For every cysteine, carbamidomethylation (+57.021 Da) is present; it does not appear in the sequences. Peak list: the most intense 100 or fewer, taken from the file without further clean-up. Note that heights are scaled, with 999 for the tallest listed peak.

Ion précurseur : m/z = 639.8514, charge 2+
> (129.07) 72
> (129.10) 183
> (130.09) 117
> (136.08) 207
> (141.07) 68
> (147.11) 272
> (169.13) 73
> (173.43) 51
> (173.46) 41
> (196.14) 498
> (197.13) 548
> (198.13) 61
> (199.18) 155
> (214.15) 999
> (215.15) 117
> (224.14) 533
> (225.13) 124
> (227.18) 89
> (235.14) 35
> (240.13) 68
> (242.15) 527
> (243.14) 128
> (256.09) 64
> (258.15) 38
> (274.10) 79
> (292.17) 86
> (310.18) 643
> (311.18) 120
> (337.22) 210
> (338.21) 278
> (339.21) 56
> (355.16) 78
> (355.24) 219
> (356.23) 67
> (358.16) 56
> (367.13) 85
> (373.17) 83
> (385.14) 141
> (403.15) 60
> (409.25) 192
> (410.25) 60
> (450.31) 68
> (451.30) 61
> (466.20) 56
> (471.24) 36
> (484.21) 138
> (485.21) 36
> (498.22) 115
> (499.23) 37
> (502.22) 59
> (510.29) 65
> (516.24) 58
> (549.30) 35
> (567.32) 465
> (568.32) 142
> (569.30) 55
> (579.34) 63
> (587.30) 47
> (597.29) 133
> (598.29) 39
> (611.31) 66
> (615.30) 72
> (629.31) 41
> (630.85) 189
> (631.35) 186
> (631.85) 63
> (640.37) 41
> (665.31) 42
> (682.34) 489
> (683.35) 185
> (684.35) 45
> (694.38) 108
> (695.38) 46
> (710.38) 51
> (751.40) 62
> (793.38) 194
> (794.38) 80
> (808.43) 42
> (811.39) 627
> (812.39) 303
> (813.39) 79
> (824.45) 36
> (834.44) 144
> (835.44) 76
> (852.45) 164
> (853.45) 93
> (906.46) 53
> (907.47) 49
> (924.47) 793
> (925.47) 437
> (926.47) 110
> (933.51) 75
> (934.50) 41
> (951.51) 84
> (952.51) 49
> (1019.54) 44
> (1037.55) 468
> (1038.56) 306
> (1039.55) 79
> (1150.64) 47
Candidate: QLILEDGTVYK
How sure: 99%
Formula: C58H95N13O19
Precursor mass error: +1.2 ppm
Protein match: Carbamoyl phosphate synthase small chain (carA, Q8RG87)
Position in protein: 5-15
Taxon: Fusobacterium nucleatum
Precursor neutral mass: 1277.688 Da
Fragment assignments:
y1: 147.11
y2: 310.18
y3: 409.25
y4: 510.29
y5: 567.32
y6: 682.34
y7: 811.39
y8: 924.47
y9: 1037.55
y10: 1150.64
b2: 242.15
b3: 355.24
y1-H2O: 129.10
y1-NH3: 130.09
y2-H2O: 292.17
y5-H2O: 549.30
y6-NH3: 665.31
y7-H2O: 793.38
y8-H2O: 906.46
y9-H2O: 1019.54
b2-H2O: 224.14
b3-H2O: 337.22
b3-NH3: 338.21
b4-H2O: 450.31
b4-NH3: 451.30
b6-H2O: 694.38
b7-H2O: 751.40
b8-H2O: 852.45
b9-H2O: 951.51
a2: 214.15
parent-H2O^2: 630.85
LI-CO internal: 199.18
LI internal: 227.18
GTV-H2O internal: 240.13
DGT-H2O internal: 256.09
GTV internal: 258.15
DGT internal: 274.10
LED internal: 358.16
DGTV internal: 373.17
EDGT internal: 403.15
imm Y: 136.08
y2+i: 311.18
b3-NH3+i: 339.21
y3+i: 410.25
y5+i: 568.32
parent-H2O^2+i: 631.35
parent-H2O^2+2i: 631.85
y6+i: 683.35
y6+2i: 684.35
b6-H2O+i: 695.38
y7-H2O+i: 794.38
y7+i: 812.39
y7+2i: 813.39
b8-H2O+i: 853.45
y8+i: 925.47
y8+2i: 926.47
y9+i: 1038.56
y9+2i: 1039.55

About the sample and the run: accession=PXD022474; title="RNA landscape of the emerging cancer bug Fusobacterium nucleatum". The biological material was derived from Fusobacterium nucleatum subsp. nucleatum ATCC 23726. Conditions of this sample: strain: ATCC 23726. Cleaved with trypsin. MS/MS on Orbitrap Fusion, fragmentation by HCD.